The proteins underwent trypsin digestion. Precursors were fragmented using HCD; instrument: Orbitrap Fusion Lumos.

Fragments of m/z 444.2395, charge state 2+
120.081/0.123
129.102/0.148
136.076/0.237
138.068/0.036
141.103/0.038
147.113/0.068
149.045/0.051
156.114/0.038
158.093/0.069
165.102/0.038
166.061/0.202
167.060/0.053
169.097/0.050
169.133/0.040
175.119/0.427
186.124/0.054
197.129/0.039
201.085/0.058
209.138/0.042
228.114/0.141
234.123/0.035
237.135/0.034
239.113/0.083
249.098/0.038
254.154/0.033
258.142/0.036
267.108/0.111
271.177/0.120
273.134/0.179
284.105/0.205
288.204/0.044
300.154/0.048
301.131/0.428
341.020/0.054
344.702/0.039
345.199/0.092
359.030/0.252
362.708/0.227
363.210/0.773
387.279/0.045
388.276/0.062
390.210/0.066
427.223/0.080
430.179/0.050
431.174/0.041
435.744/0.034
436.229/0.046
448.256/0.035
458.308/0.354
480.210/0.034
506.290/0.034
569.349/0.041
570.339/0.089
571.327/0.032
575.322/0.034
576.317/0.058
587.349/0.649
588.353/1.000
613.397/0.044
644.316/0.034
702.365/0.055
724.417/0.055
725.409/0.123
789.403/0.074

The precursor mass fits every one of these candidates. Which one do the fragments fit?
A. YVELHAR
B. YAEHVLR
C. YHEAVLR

The answer is C. b and y ions matched to peaks: 3 for A, 5 for B and 9 for C.

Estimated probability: 0.99
Ion assignments: y5 at 587.349, b2 at 301.131, y1 at 175.119, y4 at 458.308, Imm-Y at 136.076, y6^2 at 362.708, a2 at 273.134, y2-NH3 at 271.177, y1-NH3 at 158.093, y6 at 724.417, b3 at 430.179, internal EAV at 300.154, y3 at 387.279, y2 at 288.204, y5-H2O at 569.349